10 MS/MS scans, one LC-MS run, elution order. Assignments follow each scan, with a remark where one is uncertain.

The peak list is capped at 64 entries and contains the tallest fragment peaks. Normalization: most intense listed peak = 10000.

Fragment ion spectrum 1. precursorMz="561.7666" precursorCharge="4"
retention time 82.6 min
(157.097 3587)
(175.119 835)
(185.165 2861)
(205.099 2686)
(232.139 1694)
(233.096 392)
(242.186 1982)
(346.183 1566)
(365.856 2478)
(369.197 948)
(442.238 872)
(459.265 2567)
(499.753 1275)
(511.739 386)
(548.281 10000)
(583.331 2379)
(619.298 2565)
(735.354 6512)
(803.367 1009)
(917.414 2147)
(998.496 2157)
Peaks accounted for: 175.119: y1+ | 232.139: y2+ | 369.197: y3+ | 583.331: y5+ | 442.238: y9++ | 998.496: y10+ | 499.753: y10++ | 548.281: y11++ | 365.856: y11+++ | 233.096: b2+ | 205.099: a2+
Proposed sequence: TMNPDREYAAPN[+0.9840]GGSVTLHGR (confidence 90%)

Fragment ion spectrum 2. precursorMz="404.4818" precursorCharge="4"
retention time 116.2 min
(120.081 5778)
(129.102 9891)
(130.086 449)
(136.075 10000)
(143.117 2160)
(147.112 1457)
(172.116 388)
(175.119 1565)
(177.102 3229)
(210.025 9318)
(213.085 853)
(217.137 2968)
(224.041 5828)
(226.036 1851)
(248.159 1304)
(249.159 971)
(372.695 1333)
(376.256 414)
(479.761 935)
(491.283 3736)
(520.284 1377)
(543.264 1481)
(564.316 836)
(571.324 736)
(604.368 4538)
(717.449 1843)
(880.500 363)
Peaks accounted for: 147.112: y1+ | 248.159: y2+ | 376.256: y3+ | 491.283: y4+ | 604.368: y5+ | 717.449: y6+ | 880.500: y7+ | 571.324: b5+ | 129.102: y1-H2O+ | 130.086: y1-NH3+ | 217.137: a2+ | 136.075: imm. Y
Proposed sequence: MIKTPYYLIDKTK selected as M+1 (confidence 99%)

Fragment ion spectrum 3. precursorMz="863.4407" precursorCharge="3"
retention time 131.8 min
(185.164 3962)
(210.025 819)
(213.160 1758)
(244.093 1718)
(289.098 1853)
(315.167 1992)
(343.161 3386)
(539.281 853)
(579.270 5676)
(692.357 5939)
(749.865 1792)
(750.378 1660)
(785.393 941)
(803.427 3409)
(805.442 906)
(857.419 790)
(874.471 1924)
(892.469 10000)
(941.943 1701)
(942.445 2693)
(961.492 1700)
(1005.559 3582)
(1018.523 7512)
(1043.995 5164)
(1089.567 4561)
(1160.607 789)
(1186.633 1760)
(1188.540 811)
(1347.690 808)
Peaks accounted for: 803.427: y8+ | 874.471: y9+ | 961.492: y10+ | 1018.523: y11+ | 1089.567: y12+ | 1160.607: y13+ | 749.865: b13++ | 785.393: b14++ | 857.419: b16++
Proposed sequence: LKRDPVWAATC[+57.0215]EAAGSATASAAQVR selected as M+1 (confidence 90%)

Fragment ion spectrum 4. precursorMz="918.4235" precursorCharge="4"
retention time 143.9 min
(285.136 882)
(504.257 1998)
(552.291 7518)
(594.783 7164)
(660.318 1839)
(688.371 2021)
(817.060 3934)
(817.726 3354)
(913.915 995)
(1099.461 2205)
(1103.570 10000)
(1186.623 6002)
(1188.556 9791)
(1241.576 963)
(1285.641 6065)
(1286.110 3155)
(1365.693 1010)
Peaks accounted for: 660.318: y5+ | 1188.556: y10+ | 594.783: y10++ | 285.136: b2+ | 1099.461: b9+ | 1241.576: y11-H2O+
Proposed sequence: HFEAGNWEQPGYDQHLLTSQAAPAC[+57.0215]SLHGQYR selected as M+2 (confidence 45%); HFEAGNWEQPGYDQHLLTSQ[+0.9840]AAPAC[+57.0215]SLHGQYR selected as M+1 (confidence 5%); HFEAGNWEQPGYDQ[+0.9840]HLLTSQAAPAC[+57.0215]SLHGQYR selected as M+1 (confidence 5%)
A deamidated peptide is hard to tell from a heavier isotope of the unmodified one.

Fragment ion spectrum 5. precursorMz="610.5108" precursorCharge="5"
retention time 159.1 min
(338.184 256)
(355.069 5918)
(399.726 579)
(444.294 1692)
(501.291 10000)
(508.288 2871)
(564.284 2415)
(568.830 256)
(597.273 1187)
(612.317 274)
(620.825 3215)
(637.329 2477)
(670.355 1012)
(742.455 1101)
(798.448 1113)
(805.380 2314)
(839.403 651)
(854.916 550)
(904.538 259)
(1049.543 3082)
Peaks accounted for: 338.184: y2+ | 508.288: y4+ | 637.329: y5+ | 1049.543: y9+ | 805.380: y14++ | 854.916: y15++ | 564.284: b11++ | 620.825: b12++ | 670.355: b13++ | 612.317: b12-NH3++
Proposed sequence: RGDKVPANASMLVVDDSDKPAMLEGIYR selected as M+1 (confidence 90%)

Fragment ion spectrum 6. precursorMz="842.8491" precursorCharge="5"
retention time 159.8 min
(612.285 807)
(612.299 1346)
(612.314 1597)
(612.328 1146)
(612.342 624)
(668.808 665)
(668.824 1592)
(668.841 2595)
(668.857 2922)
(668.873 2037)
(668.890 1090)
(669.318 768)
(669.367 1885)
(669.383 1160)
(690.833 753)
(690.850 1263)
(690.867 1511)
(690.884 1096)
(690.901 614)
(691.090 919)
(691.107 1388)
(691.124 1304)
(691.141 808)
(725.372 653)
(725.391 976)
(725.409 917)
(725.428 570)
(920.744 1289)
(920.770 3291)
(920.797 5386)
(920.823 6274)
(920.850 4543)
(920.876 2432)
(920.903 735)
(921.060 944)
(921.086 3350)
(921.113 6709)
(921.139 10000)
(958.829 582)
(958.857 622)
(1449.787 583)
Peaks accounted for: 920.823: y25+++ | 612.314: b11++ | 668.857: b12++ | 1449.787: b13+ | 725.391: b13++
Proposed sequence: IAGKPHEVNYNLIPGVIYTRPEMATVGKTEEQLKAEGR selected as M+1 (confidence 60%)

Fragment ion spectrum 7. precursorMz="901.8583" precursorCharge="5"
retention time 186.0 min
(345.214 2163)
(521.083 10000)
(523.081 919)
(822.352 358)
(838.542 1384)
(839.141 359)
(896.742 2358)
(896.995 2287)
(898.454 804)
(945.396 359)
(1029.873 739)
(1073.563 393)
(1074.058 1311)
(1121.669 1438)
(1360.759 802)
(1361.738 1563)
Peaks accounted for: 345.214: y3+ | 838.542: y8+ | 1121.669: y21++ | 822.352: b12++ | 945.396: b14++
Proposed sequence: WNYQFTHHDLWDMDVGSQPTLVHLKTDDGVKPAIIVPTK selected as M+3 (confidence 50%)

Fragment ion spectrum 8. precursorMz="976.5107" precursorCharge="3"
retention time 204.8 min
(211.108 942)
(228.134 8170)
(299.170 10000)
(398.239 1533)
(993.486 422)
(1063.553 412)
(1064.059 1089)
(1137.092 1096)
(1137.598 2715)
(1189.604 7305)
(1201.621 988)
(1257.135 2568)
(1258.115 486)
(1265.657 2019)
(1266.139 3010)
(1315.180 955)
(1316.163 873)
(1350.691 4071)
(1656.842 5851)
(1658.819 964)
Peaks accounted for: 993.486: y8+ | 1189.604: y10+ | 1656.842: y14+ | 1064.059: y19++ | 1137.598: y20++ | 1201.621: y21++ | 1265.657: y22++ | 1315.180: y23++ | 1350.691: y24++ | 228.134: b2+ | 299.170: b3+ | 398.239: b4+ | 1257.135: y22-NH3++ | 211.108: b2-NH3+
Proposed sequence: VQAVQQFGGN[+0.9840]IKPEQLPVELFEEQAK (confidence 35%); VQAVQQ[+0.9840]FGGNIKPEQLPVELFEEQAK (confidence 35%); VQAVQ[+0.9840]QFGGNIKPEQLPVELFEEQAK (confidence 15%)
Same sequence; the site is what is uncertain.

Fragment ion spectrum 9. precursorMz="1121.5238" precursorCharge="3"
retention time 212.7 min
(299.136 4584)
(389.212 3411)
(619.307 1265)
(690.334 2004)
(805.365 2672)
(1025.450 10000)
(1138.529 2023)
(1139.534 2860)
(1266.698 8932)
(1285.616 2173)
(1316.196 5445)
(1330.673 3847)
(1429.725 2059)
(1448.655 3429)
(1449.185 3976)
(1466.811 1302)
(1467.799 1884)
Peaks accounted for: 389.212: y4+ | 619.307: y6+ | 690.334: y7+ | 805.365: y8+ | 1025.450: y10+ | 1138.529: y11+ | 1285.616: y12+ | 1449.185: y27++ | 299.136: b4-H2O+ | 1139.534: y11+ 13C
Proposed sequence: SASAFGM[+15.9949]DYNSVVKVDSATEFLGYDATEGQGK selected as M+2 (confidence 85%); SASAFGM[+15.9949]DYN[+0.9840]SVVKVDSATEFLGYDATEGQGK selected as M+1 (confidence 5%)
A deamidated peptide is hard to tell from a heavier isotope of the unmodified one.

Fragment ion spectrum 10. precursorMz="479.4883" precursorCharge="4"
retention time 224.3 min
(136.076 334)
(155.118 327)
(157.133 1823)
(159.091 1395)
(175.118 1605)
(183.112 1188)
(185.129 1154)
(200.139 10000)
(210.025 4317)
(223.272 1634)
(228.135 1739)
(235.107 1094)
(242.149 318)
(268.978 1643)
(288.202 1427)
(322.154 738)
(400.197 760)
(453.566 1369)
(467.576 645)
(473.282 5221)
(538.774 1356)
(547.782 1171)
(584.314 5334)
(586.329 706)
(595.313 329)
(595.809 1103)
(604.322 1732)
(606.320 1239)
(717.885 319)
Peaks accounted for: 175.118: y1+ | 288.202: y2+ | 473.282: y4+ | 604.322: y5+ | 200.139: b2+ | 183.112: b2-NH3+ | 242.149: b5-H2O++ | 157.133: internal AI-CO | 185.129: internal AI | 235.107: internal FS
Proposed sequence: KATVTFSMNNSEMNAIR selected as M+1 (confidence 75%)

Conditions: Sample origin: Pseudomonas putida KT2440. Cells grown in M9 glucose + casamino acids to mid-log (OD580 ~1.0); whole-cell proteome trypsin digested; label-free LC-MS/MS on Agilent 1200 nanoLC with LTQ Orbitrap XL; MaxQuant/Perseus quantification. Experimental condition: strain: PaW85 (KT2440 isogenic); material: whole cells; genotype: truA deletion; medium: M9 glucose + casamino acids; time: mid-log phase. Protein cleavage by trypsin. Measured on LTQ Orbitrap XL.